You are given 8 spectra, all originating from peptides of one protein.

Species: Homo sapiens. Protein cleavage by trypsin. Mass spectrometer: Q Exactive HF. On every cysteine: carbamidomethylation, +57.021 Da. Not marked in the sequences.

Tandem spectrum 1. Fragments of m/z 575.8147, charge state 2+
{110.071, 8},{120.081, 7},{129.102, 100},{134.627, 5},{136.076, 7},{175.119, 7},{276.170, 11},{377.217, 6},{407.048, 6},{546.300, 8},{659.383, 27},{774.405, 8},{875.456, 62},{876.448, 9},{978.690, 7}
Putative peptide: FKTDLSINGR
Estimated confidence: confident, 99%
Fragment matches:
| m/z | ion |
|---|---|
| 120.08 | Imm-F |
| 175.12 | y1 |
| 276.17 | b2 |
| 377.22 | b3 |
| 546.30 | y5 |
| 659.38 | y6 |
| 774.41 | y7 |
| 875.46 | y8 |

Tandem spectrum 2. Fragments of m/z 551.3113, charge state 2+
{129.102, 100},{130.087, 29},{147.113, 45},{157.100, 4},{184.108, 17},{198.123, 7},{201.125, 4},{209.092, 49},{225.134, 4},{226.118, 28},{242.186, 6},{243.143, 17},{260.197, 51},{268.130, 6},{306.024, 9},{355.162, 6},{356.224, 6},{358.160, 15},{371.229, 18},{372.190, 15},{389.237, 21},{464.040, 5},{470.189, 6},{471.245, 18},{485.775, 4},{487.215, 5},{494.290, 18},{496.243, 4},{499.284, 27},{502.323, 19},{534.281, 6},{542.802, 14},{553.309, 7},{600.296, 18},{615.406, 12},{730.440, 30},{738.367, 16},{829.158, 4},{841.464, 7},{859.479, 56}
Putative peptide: NKEDIIELK
Estimated confidence: confident, 99%
Fragment matches:
| m/z | ion |
|---|---|
| 129.10 | y1-H2O |
| 130.09 | y1-NH3 |
| 147.11 | y1 |
| 225.13 | b2-H2O |
| 226.12 | b2-NH3 |
| 242.19 | y2-H2O |
| 243.14 | b2 |
| 260.20 | y2 |
| 355.16 | b3-NH3 |
| 358.16 | internal EDI |
| 371.23 | y3-H2O |
| 372.19 | b3 |
| 389.24 | y3 |
| 470.19 | b4-NH3 |
| 471.25 | internal EDII |
| 485.78 | y8-NH3++ |
| 487.22 | b4 |
| 494.29 | y8++ |
| 502.32 | y4 |
| 542.80 | p-NH3++ |
| 600.30 | b5 |
| 615.41 | y5 |
| 730.44 | y6 |
| 841.46 | y7-H2O |
| 859.48 | y7 |

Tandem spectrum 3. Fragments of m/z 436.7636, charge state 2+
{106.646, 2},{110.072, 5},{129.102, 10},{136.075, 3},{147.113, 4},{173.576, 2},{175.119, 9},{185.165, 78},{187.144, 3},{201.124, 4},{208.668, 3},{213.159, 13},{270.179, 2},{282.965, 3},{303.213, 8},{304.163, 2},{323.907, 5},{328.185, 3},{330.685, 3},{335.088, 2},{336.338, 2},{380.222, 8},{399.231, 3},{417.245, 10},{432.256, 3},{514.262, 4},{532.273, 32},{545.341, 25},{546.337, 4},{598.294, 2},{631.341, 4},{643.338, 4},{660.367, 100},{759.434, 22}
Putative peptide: LVDLERK
Estimated confidence: confident, 99%
Fragment matches:
| m/z | ion |
|---|---|
| 129.10 | y1-H2O |
| 147.11 | y1 |
| 185.17 | a2 |
| 213.16 | b2 |
| 303.21 | y2 |
| 328.19 | b3 |
| 330.69 | y5++ |
| 380.22 | y6++ |
| 432.26 | y3 |
| 514.26 | internal DLER |
| 545.34 | y4 |
| 643.34 | y5-NH3 |
| 660.37 | y5 |
| 759.43 | y6 |

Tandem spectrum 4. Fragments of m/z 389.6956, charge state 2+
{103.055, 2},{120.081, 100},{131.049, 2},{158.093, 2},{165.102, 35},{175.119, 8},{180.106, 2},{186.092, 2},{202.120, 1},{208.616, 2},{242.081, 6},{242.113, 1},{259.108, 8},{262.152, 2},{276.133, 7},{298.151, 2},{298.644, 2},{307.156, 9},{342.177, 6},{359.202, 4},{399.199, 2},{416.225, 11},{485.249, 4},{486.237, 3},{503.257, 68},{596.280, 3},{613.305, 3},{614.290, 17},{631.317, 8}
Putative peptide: FQSGPSR
Estimated confidence: confident, 99%
Fragment matches:
| m/z | ion |
|---|---|
| 120.08 | Imm-F |
| 158.09 | y1-NH3 |
| 175.12 | y1 |
| 208.62 | y4++ |
| 242.11 | internal SGP |
| 259.11 | b2-NH3 |
| 262.15 | y2 |
| 276.13 | b2 |
| 307.16 | y6-H2O++ |
| 342.18 | y3-NH3 |
| 359.20 | y3 |
| 399.20 | y4-NH3 |
| 416.23 | y4 |
| 485.25 | y5-H2O |
| 503.26 | y5 |
| 613.31 | y6-H2O |
| 614.29 | y6-NH3 |
| 631.32 | y6 |

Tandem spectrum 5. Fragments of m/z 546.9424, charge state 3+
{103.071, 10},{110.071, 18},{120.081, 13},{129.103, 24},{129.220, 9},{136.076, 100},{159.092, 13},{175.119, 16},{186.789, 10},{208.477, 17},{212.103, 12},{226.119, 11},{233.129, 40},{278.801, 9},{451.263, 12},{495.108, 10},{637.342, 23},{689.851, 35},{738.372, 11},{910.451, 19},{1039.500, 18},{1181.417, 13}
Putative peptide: YPPNKECIWYIR
Estimated confidence: confident, 99%
Fragment matches:
| m/z | ion |
|---|---|
| 136.08 | Imm-Y |
| 159.09 | Imm-W |
| 175.12 | y1 |
| 212.10 | internal PN |
| 233.13 | a2 |
| 451.26 | y3 |
| 637.34 | y4 |
| 689.85 | y10++ |
| 738.37 | y11++ |
| 910.45 | y6 |
| 1039.50 | y7 |

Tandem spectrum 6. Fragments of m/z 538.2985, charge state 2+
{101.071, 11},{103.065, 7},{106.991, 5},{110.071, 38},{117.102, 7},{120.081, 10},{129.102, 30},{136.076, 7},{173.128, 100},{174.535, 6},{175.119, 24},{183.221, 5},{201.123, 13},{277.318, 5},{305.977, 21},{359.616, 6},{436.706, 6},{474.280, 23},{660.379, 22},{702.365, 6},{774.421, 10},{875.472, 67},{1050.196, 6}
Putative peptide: SITNSVWIR
Estimated confidence: confident, 99%
Fragment matches:
| m/z | ion |
|---|---|
| 173.13 | a2 |
| 175.12 | y1 |
| 201.12 | b2 |
| 474.28 | y3 |
| 660.38 | y5 |
| 774.42 | y6 |
| 875.47 | y7 |

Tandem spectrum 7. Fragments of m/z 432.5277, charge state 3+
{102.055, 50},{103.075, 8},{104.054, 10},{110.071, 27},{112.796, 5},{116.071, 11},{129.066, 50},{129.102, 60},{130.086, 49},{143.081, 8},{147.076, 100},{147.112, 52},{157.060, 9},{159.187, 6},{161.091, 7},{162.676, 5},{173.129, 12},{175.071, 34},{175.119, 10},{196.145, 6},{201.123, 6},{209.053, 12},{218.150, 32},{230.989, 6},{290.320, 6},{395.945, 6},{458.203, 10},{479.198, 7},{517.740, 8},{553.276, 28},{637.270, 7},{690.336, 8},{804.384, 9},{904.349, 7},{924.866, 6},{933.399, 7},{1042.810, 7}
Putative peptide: SSSTENHGFMAK
Estimated confidence: confident, 99%
Fragment matches:
| m/z | ion |
|---|---|
| 102.06 | Imm-E |
| 104.05 | Imm-M |
| 110.07 | Imm-H |
| 129.10 | y1-H2O |
| 130.09 | y1-NH3 |
| 147.08 | a2 |
| 147.11 | y1 |
| 157.06 | b2-H2O |
| 175.07 | b2 |
| 201.12 | y2-NH3 |
| 218.15 | y2 |
| 458.20 | y8-H2O++ |
| 517.74 | y9++ |
| 553.28 | y5 |
| 690.34 | y6 |
| 804.38 | y7 |

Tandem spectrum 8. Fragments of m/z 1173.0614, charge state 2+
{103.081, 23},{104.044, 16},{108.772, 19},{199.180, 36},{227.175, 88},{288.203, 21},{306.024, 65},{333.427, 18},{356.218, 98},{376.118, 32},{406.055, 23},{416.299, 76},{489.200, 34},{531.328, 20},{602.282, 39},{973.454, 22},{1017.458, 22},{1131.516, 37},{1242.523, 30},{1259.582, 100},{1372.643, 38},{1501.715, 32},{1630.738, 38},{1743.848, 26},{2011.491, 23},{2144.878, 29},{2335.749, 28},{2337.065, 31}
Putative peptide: ILEMDIEEIQNCYYDKLR
Estimated confidence: confident, 99%
Fragment matches:
| m/z | ion |
|---|---|
| 199.18 | a2 |
| 227.18 | b2 |
| 288.20 | y2 |
| 356.22 | b3 |
| 376.12 | internal EMD |
| 416.30 | y3 |
| 489.20 | internal LEMD |
| 531.33 | y4 |
| 602.28 | b5 |
| 973.45 | b8 |
| 1131.52 | y8 |
| 1259.58 | y9 |
| 1372.64 | y10 |
| 1501.72 | y11 |
| 1630.74 | y12 |
| 1743.85 | y13 |

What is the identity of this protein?
Cubilin (CUBN, O60494).